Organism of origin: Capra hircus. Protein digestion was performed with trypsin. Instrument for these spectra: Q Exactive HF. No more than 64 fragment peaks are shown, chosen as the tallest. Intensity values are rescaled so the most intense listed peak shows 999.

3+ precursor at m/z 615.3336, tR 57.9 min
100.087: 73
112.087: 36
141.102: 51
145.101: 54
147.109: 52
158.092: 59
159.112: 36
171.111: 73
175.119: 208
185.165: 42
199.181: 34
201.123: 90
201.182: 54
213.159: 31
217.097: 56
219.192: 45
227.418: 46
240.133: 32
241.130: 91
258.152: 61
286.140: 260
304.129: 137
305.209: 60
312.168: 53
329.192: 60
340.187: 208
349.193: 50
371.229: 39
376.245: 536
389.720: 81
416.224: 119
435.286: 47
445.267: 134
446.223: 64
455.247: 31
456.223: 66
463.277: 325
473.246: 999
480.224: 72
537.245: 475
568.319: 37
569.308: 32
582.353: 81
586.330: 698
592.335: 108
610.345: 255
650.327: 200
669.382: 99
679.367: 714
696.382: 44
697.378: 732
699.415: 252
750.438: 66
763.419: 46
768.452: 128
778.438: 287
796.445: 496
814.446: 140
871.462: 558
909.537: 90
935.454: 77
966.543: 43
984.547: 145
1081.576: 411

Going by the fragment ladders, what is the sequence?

For precursor m/z 615.3336 and charge 3+: neutral mass 1842.979 Da.

Reading the y ions from the C-terminus, with water plus a proton (19.018) as the start:
y1 175.119: +156.101 = R
y 480.224: +305.105 = a gap, not read here
y 537.245: +57.021 = G
y 650.327: +113.082 = L/I
y 763.419: +113.092 = L/I
y 935.454: +172.035 = a gap consistent with D + G
Interval from the last y ion to the full peptide (MH+): 908.53 = a gap, not read here

b ladder, read from the N-terminal end, beginning with a proton (1.007):
b1 376.245: +375.238 = A with the terminal +304.21
b2 463.277: +87.032 = S
b3 610.345: +147.068 = F
b4 697.378: +87.033 = S
b5 796.445: +99.067 = V
b6 909.537: +113.092 = L/I
b7 966.543: +57.006 = G
b8 1081.576: +115.033 = D

These singly charged ions give only part of the sequence: [iTRAQ8plex]-ASFSVLGDLLG<305.105>R. Read L as L or I.

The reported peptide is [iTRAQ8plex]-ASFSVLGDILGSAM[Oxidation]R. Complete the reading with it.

Gap 305.105 -> SAM[Oxidation] (305.105)
Peptide mass: 1842.982 Da (calculated).

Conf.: 0.99
Explained peaks: 112.087 imm(R-17), 158.092 y1-17, 171.111 int(LG), 175.119 y1, 185.165 int(VL-28), 213.159 int(VL), 258.152 y2-64, 286.140 int(LGD), 305.209 whole tag, 329.192 y3-64, 371.229 int(ILGS), 376.245 b1, 416.224 y4-64, 435.286 a2, 445.267 b2-18, 463.277 b2, 473.246 y5-64, 480.224 y4, 537.245 y5, 582.353 a3, 586.330 y6-64, 592.335 b3-18, 610.345 b3, 650.327 y6, 669.382 a4, 679.367 b4-18, 697.378 b4, 699.415 y7-64, 763.419 y7, 768.452 a5, 778.438 b5-18, 796.445 b5, 871.462 y9-64, 909.537 b6, 935.454 y9, 966.543 b7, 984.547 y10-64, 1081.576 b8